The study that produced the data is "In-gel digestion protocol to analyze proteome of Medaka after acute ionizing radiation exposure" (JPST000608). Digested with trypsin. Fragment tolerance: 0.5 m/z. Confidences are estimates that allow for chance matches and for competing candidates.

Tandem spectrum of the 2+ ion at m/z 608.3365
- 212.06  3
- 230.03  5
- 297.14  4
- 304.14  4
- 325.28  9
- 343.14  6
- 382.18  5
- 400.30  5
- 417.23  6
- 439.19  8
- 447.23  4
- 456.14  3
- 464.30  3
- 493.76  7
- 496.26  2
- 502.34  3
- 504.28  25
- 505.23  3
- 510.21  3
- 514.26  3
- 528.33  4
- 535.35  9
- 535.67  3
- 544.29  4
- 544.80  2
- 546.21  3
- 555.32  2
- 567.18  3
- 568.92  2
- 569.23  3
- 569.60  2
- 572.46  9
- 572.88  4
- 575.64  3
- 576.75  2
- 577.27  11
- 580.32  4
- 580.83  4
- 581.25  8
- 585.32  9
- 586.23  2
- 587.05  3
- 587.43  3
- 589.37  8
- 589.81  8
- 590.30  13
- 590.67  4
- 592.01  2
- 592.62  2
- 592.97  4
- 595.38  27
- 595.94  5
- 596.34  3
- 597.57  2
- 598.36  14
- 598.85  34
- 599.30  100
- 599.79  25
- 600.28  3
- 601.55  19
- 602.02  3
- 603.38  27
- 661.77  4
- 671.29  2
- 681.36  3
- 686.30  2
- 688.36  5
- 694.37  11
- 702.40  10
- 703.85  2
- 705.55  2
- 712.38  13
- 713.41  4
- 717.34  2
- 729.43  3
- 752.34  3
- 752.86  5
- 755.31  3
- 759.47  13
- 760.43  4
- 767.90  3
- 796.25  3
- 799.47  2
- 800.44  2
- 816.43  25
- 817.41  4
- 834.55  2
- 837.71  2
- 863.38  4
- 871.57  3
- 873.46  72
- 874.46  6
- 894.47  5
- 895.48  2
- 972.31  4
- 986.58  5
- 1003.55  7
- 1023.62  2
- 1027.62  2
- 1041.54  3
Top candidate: AGTLGGGVVSIER
Posterior probability: 99%
Other candidates: nothing close
Modifications: none | Monoisotopic mass: 1214.6619 Da | Precursor error: -2.8 ppm | Matched intensity: 56% | Bond coverage: 10 of 12 | Neutral mass: 1214.658 Da | Order taken from the database: A1-T3
Peak identities: 599.30 is precursor-H2O^2; 873.46 is y9; 603.38 is y5; 595.38 is b8-H2O; 816.43 is y8; 504.28 is y4; 759.47 is y7; 712.38 is b9; 694.37 is b9-H2O; 702.40 is y6; 585.32 is y5-H2O or a8; 325.28 is b4-H2O; 535.35 is y11-H2O^2; 439.19 is b6-H2O; 343.14 is b4; 874.46 is y9 13C; 417.23 is y3; 382.18 is b5-H2O; 986.58 is y10; 894.47 is b11-H2O; 230.03 is b3; 713.41 is b9 13C; 817.41 is y8 13C; 760.43 is y7 13C; 304.14 is y2; 212.06 is b3-H2O; 505.23 is y4 13C; 1041.54 is b12; 514.26 is b7; 496.26 is b7-H2O; 1023.62 is b12-H2O; 895.48 is b11-H2O 13C